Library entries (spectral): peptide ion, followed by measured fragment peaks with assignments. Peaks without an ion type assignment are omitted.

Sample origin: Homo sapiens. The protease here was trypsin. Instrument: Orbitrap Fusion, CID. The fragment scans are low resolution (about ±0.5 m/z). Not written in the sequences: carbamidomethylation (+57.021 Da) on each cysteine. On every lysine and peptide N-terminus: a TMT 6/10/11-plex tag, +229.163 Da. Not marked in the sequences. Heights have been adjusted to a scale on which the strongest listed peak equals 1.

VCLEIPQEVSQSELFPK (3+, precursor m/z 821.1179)
376.27 / 0.04 = y1
473.28 / 0.70 = y2
474.21 / 0.15 = y2 iso1
600.05 / 0.02 = b8^2+
620.36 / 0.25 = y3
621.49 / 0.08 = y3 iso1
649.64 / 0.09 = b9^2+
731.45 / 0.02 = b4
733.50 / 0.09 = y4
734.63 / 0.02 = y4 iso1
791.56 / 0.06 = b12-H2O^2+
809.36 / 0.02 = y12^2+
844.43 / 0.35 = b5
862.45 / 0.02 = y5
865.13 / 0.13 = b13^2+
921.91 / 0.60 = b14^2+
949.48 / 0.02 = y6
950.67 / 0.01 = y6 iso1
986.19 / 0.02 = b15-H2O^2+
995.46 / 1.00 = b15^2+
1297.77 / 0.15 = b9
1298.76 / 0.07 = b9 iso1
Reliability: 0.99

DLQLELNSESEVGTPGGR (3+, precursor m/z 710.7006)
386.14 / 0.64 = y4
387.16 / 0.13 = y4 iso1
487.26 / 0.28 = y5
488.31 / 0.08 = y5 iso1
526.23 / 0.20 = y6-H2O
527.31 / 0.08 = y6-H2O iso1
544.27 / 0.36 = y6
545.28 / 0.10 = y6 iso1
571.95 / 0.11 = b8^2+
625.26 / 0.13 = y7-H2O
636.71 / 0.20 = b9^2+
643.36 / 0.18 = y7
644.29 / 0.04 = y7 iso1
680.06 / 0.10 = b10^2+
704.53 / 0.19 = p-H2O^3+
735.56 / 0.35 = b11-H2O^2+
744.30 / 0.09 = b11^2+
785.31 / 0.11 = b12-H2O^2+ or b12-NH3^2+
794.24 / 1.00 = b12^2+
822.40 / 0.29 = b13^2+
828.43 / 0.13 = b5
859.35 / 0.10 = y9
860.29 / 0.06 = y9 iso1
863.86 / 0.03 = b14-H2O^2+
872.89 / 0.79 = b14^2+
941.47 / 0.10 = b6
942.38 / 0.06 = b6 iso1
1055.50 / 0.10 = b7
1056.55 / 0.07 = b7 iso1
1271.60 / 0.05 = b9
1272.68 / 0.05 = b9 iso1
Reliability: 0.99

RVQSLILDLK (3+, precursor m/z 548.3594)
376.25 / 0.22 = y1
377.24 / 0.05 = y1 iso1
407.33 / 0.15 = b5^2+
463.94 / 0.39 = b6^2+
489.26 / 0.54 = y2
490.34 / 0.08 = y2 iso1
520.38 / 0.28 = b7^2+
542.62 / 0.21 = p-H2O^3+
578.00 / 1.00 = b8^2+
604.38 / 0.29 = y3
605.31 / 0.07 = y3 iso1
634.51 / 0.12 = b9^2+
717.47 / 0.30 = y4
796.44 / 0.06 = b5-NH3
797.32 / 0.02 = b5-NH3 iso1
813.42 / 0.05 = b5
814.23 / 0.02 = b5 iso1
909.52 / 0.02 = b6-NH3
926.51 / 0.07 = b6
927.48 / 0.05 = b6 iso1
1154.72 / 0.03 = b8
Reliability: 0.99